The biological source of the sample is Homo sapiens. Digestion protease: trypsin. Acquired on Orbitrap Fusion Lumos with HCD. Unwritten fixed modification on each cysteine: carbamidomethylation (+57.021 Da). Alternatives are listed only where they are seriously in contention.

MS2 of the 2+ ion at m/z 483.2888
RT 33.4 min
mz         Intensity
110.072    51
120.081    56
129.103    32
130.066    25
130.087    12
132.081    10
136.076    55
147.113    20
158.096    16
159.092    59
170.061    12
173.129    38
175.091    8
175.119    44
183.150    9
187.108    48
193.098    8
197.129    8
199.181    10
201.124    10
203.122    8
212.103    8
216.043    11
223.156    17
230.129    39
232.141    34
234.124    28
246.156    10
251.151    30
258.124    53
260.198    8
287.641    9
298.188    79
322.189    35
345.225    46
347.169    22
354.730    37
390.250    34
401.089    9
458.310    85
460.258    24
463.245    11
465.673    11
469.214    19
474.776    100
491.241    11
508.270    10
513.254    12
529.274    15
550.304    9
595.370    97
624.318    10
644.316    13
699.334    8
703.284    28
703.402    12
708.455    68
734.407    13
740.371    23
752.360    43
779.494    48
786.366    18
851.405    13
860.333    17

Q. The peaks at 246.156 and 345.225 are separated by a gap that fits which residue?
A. A residue mass of 99.068, that of valine (V), matches the observed gap of 99.069.

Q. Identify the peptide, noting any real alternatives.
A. WALHIVAR, probability 99%

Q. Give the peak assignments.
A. 110.072 is Imm-H; 159.092 is Imm-W; 175.119 is y1; 230.129 is a2; 246.156 is y2; 258.124 is b2; 298.188 is y5(2+); 345.225 is y3; 354.730 is y6(2+); 390.250 is y7(2+); 458.310 is y4; 474.776 is precursor-17(2+); 508.270 is b4; 595.370 is y5; 708.455 is y6; 779.494 is y7
Probable co-eluting peptide: HIAHDFTDPLSWSHNR, 4+, precursor 483.98. Ions: 251.151 is b2; 322.189 is b3; 513.254 is y4; 699.334 is y5; 786.366 is y6